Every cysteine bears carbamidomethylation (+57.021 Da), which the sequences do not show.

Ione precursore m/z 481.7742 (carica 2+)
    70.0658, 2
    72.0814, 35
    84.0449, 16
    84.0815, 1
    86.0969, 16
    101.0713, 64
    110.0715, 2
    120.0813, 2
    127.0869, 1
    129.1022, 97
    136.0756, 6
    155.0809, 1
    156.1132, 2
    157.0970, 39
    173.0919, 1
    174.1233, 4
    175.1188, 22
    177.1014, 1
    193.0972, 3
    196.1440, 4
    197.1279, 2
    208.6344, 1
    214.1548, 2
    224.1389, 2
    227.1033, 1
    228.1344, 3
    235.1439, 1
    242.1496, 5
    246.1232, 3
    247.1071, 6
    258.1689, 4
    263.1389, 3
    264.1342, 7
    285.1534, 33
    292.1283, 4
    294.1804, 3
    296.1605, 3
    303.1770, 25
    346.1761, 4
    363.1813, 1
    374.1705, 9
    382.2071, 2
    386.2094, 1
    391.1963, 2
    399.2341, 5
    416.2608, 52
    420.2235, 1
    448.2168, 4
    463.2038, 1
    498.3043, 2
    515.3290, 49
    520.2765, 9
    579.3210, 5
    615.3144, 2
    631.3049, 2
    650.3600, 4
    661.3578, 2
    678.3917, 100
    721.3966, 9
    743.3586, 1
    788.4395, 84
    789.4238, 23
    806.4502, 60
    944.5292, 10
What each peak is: 72.0814 [immonium V] | 84.0449 [immonium Q-NH3] | 86.0969 [immonium L/I] | 101.0713 [immonium Q] | 129.1022 [a2] | 136.0756 [immonium Y] | 157.0970 [b2] | 175.1188 [y1] | 214.1548 [LQ-CO internal] | 228.1344 [VQ internal] | 235.1439 [YV-CO internal] | 242.1496 [LQ internal] | 258.1689 [y4++] | 263.1389 [YV internal] | 264.1342 [QY-CO internal] | 285.1534 [b3] | 292.1283 [QY internal] | 303.1770 [y2] | 391.1963 [VQY internal] | 399.2341 [y3-NH3] | 416.2608 [y3] | 420.2235 [a4] | 448.2168 [b4] | 498.3043 [y4-NH3] | 515.3290 [y4] | 678.3917 [y5] | 789.4238 [y6-NH3] | 806.4502 [y6]
Proposed peptides:
  GVQYVLQR, probability 0.99
Modified residues: none; Calculated monoisotopic mass: 961.5345 Da; Precursor error: -0.7 ppm; Matched intensity: 78%; Bond coverage: 6 of 7; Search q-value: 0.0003; Organism: Pseudomonas aeruginosa; Observed mass: 961.534 Da; Order taken from the database: G1-V2

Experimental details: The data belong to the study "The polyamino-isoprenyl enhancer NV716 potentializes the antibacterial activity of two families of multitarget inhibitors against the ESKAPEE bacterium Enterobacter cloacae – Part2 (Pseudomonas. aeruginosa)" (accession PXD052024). The sample under study is from Pseudomonas aeruginosa BWHPSA046. Recorded for this sample: strain: PAO1; material: total cell lysate; extract: streptavidin enrichment of desthiobiotin-clicked proteins. The sample was digested using trypsin. Which instrument? Q Exactive Plus. Fragment m/z values are singly charged equivalents where a charge could be assigned, and as recorded otherwise.